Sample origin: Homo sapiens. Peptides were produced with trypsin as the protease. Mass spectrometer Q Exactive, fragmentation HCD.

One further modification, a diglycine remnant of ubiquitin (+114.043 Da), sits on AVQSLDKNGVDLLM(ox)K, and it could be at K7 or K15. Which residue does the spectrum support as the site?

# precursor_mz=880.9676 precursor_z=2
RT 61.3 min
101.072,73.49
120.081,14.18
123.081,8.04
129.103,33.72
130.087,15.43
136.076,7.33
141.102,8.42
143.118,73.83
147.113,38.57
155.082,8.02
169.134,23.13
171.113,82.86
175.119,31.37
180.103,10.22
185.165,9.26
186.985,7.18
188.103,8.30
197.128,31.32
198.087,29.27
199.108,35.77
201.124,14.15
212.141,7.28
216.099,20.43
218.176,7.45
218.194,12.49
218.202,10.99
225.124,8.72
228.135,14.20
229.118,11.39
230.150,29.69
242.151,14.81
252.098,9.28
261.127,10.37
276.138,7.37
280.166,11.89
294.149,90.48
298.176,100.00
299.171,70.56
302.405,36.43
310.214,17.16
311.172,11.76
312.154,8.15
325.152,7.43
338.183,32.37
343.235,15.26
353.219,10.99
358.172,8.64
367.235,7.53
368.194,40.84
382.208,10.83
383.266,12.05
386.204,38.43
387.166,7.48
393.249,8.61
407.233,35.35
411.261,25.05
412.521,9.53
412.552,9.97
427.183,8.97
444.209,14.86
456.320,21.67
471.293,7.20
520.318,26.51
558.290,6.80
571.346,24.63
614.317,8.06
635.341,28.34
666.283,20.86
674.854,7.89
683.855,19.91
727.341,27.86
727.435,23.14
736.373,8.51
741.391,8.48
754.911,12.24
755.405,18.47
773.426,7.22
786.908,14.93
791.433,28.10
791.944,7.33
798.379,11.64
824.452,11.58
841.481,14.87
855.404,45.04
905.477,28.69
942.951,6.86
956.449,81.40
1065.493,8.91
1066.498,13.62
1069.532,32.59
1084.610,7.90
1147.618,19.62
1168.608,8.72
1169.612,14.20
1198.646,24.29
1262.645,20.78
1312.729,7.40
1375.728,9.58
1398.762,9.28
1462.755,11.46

The fragment evidence, y1 at 147.113, y2 at 294.149 and y3 at 407.233, agrees with K7 but not with K15. The modified site is K7, giving AVQSLDK(gg)NGVDLLM(ox)K.

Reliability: 99%
Peaks accounted for: 147.11 is y1; 294.15 is y2; 407.23 is y3; 520.32 is y4; 635.34 is y5; 791.43 is y7; 905.48 is y8; 1147.62 is y9; 1262.65 is y10; 1375.73 is y11; 1462.76 is y12; 171.11 is b2; 299.17 is b3; 386.20 is b4; 614.32 is b6; 129.10 is y1-H2O; 130.09 is y1-NH3; 230.15 is y2-CH4SO; 276.14 is y2-H2O; 343.24 is y3-CH4SO; 456.32 is y4-CH4SO; 571.35 is y5-CH4SO; 727.44 is y7-CH4SO; 773.43 is y7-H2O; 841.48 is y8-CH4SO; 1198.65 is y10-CH4SO; 1398.76 is y12-CH4SO; 786.91 is y13-H2O++; 368.19 is b4-H2O; 143.12 is a2; 444.21 is int. QSLD; 558.29 is int. SLDK(gg); 101.07 is imm(Q)